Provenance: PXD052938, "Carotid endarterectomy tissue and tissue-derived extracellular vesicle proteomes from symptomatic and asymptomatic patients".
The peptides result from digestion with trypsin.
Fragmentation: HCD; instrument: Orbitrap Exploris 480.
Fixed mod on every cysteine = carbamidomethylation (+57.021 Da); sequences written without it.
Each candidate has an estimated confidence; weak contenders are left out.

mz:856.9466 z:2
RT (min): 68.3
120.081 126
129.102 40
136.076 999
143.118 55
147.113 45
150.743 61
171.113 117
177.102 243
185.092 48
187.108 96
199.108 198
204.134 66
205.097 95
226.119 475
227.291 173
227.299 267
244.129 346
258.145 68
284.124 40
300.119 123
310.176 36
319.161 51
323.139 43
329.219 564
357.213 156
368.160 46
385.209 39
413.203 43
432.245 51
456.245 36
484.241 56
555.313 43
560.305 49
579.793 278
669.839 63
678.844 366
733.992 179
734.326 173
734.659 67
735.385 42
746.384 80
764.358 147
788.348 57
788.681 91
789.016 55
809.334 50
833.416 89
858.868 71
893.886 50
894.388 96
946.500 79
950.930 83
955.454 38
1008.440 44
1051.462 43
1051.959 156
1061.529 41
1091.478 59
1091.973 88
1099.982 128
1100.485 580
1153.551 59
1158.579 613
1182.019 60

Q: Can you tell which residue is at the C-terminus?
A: That is lysine (K).

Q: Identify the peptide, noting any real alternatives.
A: VSGLPTPDLSWQLDGK
P(correct): 99%

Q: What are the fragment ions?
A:
- 147.113: y1 +K
- 204.134: y2 +G
- 319.161: y3 +D
- 432.245: y4 +L
- 560.305: y5 +Q
- 746.384: y6 +W
- 833.416: y7 +S
- 946.500: y8 +L
- 1061.529: y9 +D
- 1158.579: y10 +P
- 579.793: y10(2+)
- 678.844: y12(2+) +PT
- 735.385: y13(2+) +L
- 187.108: b2 +VS
- 244.129: b3 +G
- 357.213: b4 +L
- 555.313: b6 +PT
- 129.102: y1-H2O
- 669.839: y12-H2O(2+)
- 226.119: b3-H2O
- 329.219: a4
- 258.145: SGL internal
- 413.203: PDLS internal